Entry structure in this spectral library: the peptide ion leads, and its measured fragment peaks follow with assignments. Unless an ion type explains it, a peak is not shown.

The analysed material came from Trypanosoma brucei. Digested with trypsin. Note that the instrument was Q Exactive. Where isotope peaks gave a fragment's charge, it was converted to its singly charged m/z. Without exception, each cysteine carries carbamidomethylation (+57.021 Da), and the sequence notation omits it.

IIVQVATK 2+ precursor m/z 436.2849
101.071 ... 30 immonium Q
129.103 ... 296 y1-18
130.087 ... 98 y1-17
143.118 ... 59 int. VA-28
147.113 ... 190 y1
171.113 ... 42 int. VA
173.092 ... 21 int. AT
185.165 ... 235 int. IV-28
199.181 ... 900 a2
200.139 ... 21 int. VQ-28
201.124 ... 29 y4-17(2+)
213.160 ... 66 int. IV
227.176 ... 209 b2
228.134 ... 234 int. VQ
230.150 ... 37 y2-18
248.161 ... 119 y2
299.172 ... 50 int. QVA
301.188 ... 32 y3-18
319.198 ... 231 y3
327.203 ... 174 int. VQV
341.219 ... 46 int. IVQ
398.240 ... 41 int. VQVA
400.259 ... 14 y4-18
418.266 ... 237 y4
440.288 ... 12 int. IVQV
528.313 ... 44 y5-18
529.302 ... 63 y5-17
546.326 ... 181 y5
627.384 ... 57 y6-18
645.394 ... 999 y6
758.482 ... 252 y7
Est. probability: 99%